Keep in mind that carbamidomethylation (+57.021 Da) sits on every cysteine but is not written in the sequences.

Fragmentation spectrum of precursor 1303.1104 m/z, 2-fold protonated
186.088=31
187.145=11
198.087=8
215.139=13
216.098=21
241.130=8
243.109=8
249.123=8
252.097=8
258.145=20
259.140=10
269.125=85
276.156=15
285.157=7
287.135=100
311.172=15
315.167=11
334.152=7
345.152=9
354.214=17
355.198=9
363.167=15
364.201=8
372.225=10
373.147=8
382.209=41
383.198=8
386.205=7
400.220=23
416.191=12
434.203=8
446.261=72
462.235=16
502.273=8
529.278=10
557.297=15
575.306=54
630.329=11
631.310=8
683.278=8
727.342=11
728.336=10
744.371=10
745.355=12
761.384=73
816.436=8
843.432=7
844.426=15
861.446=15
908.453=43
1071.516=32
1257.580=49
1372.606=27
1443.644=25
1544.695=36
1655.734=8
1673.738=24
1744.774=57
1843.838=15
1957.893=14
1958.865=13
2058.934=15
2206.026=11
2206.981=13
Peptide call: ANTIFTNVAETADGEYFWEGLEK - 0.99
Formula: C118H169N27O40 | Precursor mass error: +1.6 ppm | Share of listed intensity explained: 84% | Backbone bonds with an ion: 18 of 22 | Protein: Phosphoenolpyruvate carboxykinase [GTP] (pck-1, O44906) | Protein positions: 371-393 | Taxon: Caenorhabditis elegans | Measured neutral mass: 2604.206 Da | Order not shown by the fragments: A1-N2, G14-E15, G20-L21, E22-K23
Explained peaks: {"b3": 287.135, "b3-H2O": 269.125, "y6": 761.384, "y4": 446.261, "y15": 1744.774, "y5": 575.306, "y10": 1257.580, "y7": 908.453, "b4-H2O": 382.209, "y13": 1544.695, "y8": 1071.516, "b2": 186.088, "y11": 1372.606, "y12": 1443.644, "y14": 1673.738, "b4": 400.220, "int. NT": 216.098, "y2-H2O": 258.145, "int. FTNV": 462.235, "int. FTN": 363.167, "b8": 861.446, "y18": 2058.934, "y2": 276.156, "y16": 1843.838, "y5-H2O": 557.297, "b8-NH3": 844.426, "y17": 1957.893, "int. TI": 215.139, "b7-NH3": 745.355, "int. TNV": 315.167, "int. TI-CO": 187.145, "b6-H2O": 630.329, "b5-H2O": 529.278, "a4": 372.225, "b7-H2O": 744.371, "a3": 259.140, "int. FT": 249.123, "int. NT-H2O": 198.087, "b6-NH3": 631.310, "y14-H2O": 1655.734, "b8-H2O": 843.432, "int. NVA": 285.157, "int. TNVA": 386.205}

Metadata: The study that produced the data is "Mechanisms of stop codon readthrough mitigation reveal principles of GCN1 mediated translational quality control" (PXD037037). Organisms in this study: Caenorhabditis elegans and Homo sapiens. The digest was prepared with trypsin. Instrument: Q Exactive HF, HCD.